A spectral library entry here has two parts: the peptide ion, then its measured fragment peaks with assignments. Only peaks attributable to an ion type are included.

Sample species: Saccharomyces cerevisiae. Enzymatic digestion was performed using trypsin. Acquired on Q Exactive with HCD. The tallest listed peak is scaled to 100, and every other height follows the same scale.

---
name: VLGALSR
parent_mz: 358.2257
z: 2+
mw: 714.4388
masses: [60.045, 72.081, 86.097, 112.087, 143.117, 158.092, 171.112, 175.118, 183.112, 185.164, 201.122, 213.159, 242.149, 245.125, 262.150, 375.233, 446.271, 486.268, 503.292, 616.375]
heights: [2, 64, 100, 2, 5, 2, 3, 8, 2, 38, 3, 8, 2, 4, 2, 2, 2, 1, 37, 6]
ann: ["immonium S", "immonium V", "immonium L/I", "immonium R-NH3", "internal-LG-CO", "y(1)-NH3", "internal-LG", "y(1)", "internal-LS-H2O", "a(2)", "internal-LS", "b(2)", "internal-LGA", "y(2)-NH3", "y(2)", "y(3)", "y(4)", "y(5)-NH3", "y(5)", "y(6)"]
Estimated probability: 99%

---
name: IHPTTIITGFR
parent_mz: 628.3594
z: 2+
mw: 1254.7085
masses: [110.071, 120.080, 158.092, 171.113, 175.117, 199.106, 223.155, 251.151, 413.239, 480.251, 562.818, 563.312, 593.339, 688.423, 706.420, 807.480, 908.508, 987.558, 1005.581]
heights: [30, 11, 4, 5, 9, 4, 23, 79, 4, 3, 6, 3, 4, 6, 4, 7, 7, 6, 100]
ann: ["immonium H", "immonium F", "y(1)-NH3", "internal-PT-CO", "y(1)", "internal-PT", "a(2)", "b(2)", "internal-PTTI", "y(4)", "y(10)-H2O 2+", "y(10)-NH3 2+", "y(5)", "y(6)-H2O", "y(6)", "y(7)", "y(8)", "y(9)-H2O", "y(9)"]
Estimated probability: 99%

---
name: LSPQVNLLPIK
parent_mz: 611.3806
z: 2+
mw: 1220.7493
masses: [86.096, 101.071, 129.102, 130.085, 147.113, 173.127, 183.148, 198.124, 201.123, 211.144, 226.119, 228.135, 260.197, 325.188, 339.238, 357.250, 454.289, 470.336, 502.808, 507.288, 511.323, 552.316, 583.416, 622.327, 697.462, 796.538, 924.586, 1021.646]
heights: [100, 17, 33, 20, 49, 28, 16, 13, 27, 14, 75, 4, 6, 25, 5, 88, 4, 19, 19, 4, 81, 17, 4, 13, 19, 51, 17, 11]
ann: ["immonium L/I", "immonium Q", "y(1)-H2O", "y(1)-NH3", "y(1)", "a(2)", "internal-LP-CO", "internal-PQ-CO", "b(2)", "internal-LP", "internal-PQ", "internal-QV", "y(2)", "internal-PQV", "y(3)-H2O", "y(3)", "y(8)-NH3 2+", "y(4)", "y(9)-NH3 2+", "b(5)-H2O", "y(9) 2+", "internal-PQVNL", "y(5)", "b(6)-NH3", "y(6)", "y(7)", "y(8)", "y(9)"]
Estimated probability: 99%

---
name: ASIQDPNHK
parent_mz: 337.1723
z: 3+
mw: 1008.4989
masses: [70.066, 74.061, 84.045, 84.081, 86.097, 87.056, 88.040, 101.071, 110.071, 129.102, 130.086, 131.081, 147.112, 159.076, 244.165, 248.136, 266.161, 284.170, 349.160, 495.265, 610.291, 721.326]
heights: [23, 10, 24, 28, 100, 6, 9, 20, 16, 37, 14, 10, 25, 6, 27, 7, 3, 5, 5, 15, 4, 7]
ann: ["immonium P", "y(1) 2+", "immonium Q-NH3", "immonium K-NH3", "immonium L/I", "immonium N", "immonium D", "immonium Q", "immonium H", "y(1)-H2O", "y(1)-NH3", "a(2)", "y(1)", "b(2)", "a(3)", "y(4) 2+", "y(2)-H2O", "y(2)", "internal-PNH", "y(4)", "y(5)", "y(6)-NH3"]
Estimated probability: 99%